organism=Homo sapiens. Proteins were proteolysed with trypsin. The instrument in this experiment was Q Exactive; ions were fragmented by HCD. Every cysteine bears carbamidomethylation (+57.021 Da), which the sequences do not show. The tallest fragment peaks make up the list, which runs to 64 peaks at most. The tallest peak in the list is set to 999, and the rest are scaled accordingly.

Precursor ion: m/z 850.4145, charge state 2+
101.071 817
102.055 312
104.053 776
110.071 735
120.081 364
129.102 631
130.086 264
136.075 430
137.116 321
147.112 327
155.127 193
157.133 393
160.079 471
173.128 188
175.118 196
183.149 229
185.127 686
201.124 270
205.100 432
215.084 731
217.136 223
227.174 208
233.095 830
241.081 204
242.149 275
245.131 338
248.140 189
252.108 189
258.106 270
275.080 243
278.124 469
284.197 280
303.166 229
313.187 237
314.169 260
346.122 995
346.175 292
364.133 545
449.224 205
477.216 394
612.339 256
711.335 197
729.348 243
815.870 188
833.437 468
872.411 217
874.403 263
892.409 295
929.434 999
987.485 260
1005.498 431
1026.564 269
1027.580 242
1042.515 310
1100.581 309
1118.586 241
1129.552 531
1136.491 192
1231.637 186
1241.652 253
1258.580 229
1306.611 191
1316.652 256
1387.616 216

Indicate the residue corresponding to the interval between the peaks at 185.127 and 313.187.
Taking the difference yields 128.060, in agreement with glutamine (Q), residue mass 128.059.

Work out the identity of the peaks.
| m/z | ion |
|---|---|
| 314.169 | y2 |
| 612.339 | y5 |
| 872.411 | y7 |
| 929.434 | y8 |
| 1042.515 | y9 |
| 1129.552 | y10 |
| 1258.580 | y11 |
| 1387.616 | y12 |
| 185.127 | b2 |
| 313.187 | b3 |
| 157.133 | a2 |
| 346.122 | EES internal |
| 101.071 | imm(Q) |
| 102.055 | imm(E) |
| 104.053 | imm(M) |

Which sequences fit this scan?
* ALQEESLGMEAQVER[Label:13C(6)15N(4)] [very high]

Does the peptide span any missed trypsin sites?
No.